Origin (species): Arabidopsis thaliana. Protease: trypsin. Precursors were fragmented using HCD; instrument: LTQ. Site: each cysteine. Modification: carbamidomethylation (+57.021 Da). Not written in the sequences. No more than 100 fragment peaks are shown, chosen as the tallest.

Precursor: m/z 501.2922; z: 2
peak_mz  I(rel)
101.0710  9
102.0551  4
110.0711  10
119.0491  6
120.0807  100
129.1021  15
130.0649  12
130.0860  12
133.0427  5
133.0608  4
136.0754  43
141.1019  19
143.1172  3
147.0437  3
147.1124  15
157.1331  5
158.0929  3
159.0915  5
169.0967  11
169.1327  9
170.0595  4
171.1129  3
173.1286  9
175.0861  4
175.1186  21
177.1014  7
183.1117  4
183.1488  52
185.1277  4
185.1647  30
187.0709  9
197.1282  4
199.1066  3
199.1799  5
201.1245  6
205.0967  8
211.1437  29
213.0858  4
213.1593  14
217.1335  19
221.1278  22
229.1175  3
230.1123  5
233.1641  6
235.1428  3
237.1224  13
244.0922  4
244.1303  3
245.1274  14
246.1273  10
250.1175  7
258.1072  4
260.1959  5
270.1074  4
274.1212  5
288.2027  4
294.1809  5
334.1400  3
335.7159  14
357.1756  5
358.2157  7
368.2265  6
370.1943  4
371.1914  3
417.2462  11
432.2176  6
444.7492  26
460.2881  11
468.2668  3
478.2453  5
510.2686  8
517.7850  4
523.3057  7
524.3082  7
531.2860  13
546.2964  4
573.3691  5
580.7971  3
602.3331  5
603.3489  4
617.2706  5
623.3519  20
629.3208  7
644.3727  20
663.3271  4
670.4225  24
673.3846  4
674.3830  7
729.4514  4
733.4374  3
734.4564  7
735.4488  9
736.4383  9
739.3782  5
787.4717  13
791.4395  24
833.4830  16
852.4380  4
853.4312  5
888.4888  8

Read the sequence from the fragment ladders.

From precursor m/z 501.2922 and charge 2+, the neutral mass comes to 1000.570 Da.

y series, C-terminal residue first, counted from water plus a proton (19.018):
y1 175.1186: +156.1008 = R
y3 432.2176: +257.0990 = a mass that would fit A + W, or C(+57.02) + P, or E + Q
y4 531.2860: +99.0684 = V
y5 644.3727: +113.0867 = L/I
y6 791.4395: +147.0668 = F
y7 888.4888: +97.0493 = P
Interval from the last y ion to the full peptide (MH+): 113.09 = L/I

b series read N-terminus first; origin at a proton (1.007):
b2 211.1437: +210.1364 = a mass that would fit L/I + P
b3 358.2157: +147.0720 = F

Partial sequence: LPFLV[gap 257.0990]R. Any L could be I.

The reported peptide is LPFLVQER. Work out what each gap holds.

257.0990 Da is QE, whose residues add up to 257.101.
Peptide mass: 1000.571 Da (calculated).

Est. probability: 0.99
Ion assignments:
- 120.08: immonium F
- 183.15: a2
- 211.14: b2
- 444.75: y7²⁺
- 791.44: y6
- 175.12: y1
- 644.37: y5
- 531.29: y4
- 101.07: immonium Q
- 888.49: y7
- 358.22: b3
- 432.22: y3
- 357.18: internal-VQE
- 102.06: immonium E
- 158.09: y1-NH3